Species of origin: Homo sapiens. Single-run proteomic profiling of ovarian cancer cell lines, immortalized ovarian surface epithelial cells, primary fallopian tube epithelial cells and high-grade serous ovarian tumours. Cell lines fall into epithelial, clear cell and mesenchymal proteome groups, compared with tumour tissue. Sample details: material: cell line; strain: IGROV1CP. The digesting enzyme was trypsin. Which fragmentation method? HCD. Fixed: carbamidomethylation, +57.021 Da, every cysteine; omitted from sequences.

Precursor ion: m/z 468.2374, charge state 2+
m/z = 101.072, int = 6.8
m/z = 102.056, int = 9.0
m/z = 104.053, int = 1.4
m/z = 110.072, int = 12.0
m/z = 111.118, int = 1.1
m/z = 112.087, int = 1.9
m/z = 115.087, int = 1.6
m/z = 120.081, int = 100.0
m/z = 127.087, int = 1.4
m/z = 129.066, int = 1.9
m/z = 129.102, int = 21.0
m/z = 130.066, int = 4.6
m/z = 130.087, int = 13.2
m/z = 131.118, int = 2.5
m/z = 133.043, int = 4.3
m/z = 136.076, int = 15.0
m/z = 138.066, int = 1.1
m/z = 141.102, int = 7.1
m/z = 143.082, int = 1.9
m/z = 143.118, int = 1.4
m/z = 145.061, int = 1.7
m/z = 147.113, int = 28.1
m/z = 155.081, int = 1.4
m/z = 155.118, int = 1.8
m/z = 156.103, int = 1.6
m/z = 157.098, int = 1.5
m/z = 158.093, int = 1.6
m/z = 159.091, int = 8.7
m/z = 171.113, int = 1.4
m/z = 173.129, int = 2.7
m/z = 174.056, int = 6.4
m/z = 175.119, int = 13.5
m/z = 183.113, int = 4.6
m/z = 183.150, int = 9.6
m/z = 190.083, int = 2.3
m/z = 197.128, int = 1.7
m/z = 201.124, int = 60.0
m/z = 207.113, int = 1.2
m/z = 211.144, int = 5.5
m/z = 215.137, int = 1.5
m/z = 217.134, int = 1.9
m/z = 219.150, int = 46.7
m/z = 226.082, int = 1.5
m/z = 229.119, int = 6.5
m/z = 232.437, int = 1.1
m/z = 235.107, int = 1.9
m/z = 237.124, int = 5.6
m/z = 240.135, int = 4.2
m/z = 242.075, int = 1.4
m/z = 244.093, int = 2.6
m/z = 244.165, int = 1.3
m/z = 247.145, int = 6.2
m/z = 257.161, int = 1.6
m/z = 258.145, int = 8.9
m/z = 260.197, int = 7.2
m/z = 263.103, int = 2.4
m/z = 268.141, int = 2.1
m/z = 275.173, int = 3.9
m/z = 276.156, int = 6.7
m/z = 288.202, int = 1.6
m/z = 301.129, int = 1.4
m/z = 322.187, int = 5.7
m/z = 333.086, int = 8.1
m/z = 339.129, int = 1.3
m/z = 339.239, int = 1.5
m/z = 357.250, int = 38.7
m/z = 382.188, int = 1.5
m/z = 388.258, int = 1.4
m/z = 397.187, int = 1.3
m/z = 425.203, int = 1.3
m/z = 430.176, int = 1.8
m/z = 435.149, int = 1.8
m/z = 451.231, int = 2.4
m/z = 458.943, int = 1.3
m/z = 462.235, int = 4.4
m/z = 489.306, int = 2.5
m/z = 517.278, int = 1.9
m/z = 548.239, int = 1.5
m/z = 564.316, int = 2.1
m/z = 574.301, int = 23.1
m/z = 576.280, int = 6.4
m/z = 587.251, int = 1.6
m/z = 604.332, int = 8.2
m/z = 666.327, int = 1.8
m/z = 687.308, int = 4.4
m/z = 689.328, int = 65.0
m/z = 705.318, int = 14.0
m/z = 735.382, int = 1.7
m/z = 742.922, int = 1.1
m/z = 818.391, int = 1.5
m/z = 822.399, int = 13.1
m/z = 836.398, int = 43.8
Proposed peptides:
1) VFDGCPLK [fairly high]
2) VFN(deam)GCPLK [very low]
The fragments do not clearly separate these candidates.
Modifications: only the fixed ones | Precursor mass error: +2.1 ppm | Matched intensity: 57% | Observed mass: 934.460 Da | Residues whose order the peaks leave open: none
Fragment annotation under the best match: imm(F) = 120.081; y1-H2O = 129.102; y1-NH3 = 130.087; imm(C(cam)) = 133.043; y1 = 147.113; internal PL-CO = 183.150; internal PL = 211.144; a2 = 219.150; internal FD-CO = 235.107; b2 = 247.145; y2 = 260.197; internal FD = 263.103; internal DGC = 333.086; y3-H2O = 339.239; y3 = 357.250; y4 = 517.278; y5 = 574.301; y6 = 689.328; y7-H2O = 818.391; y7 = 836.398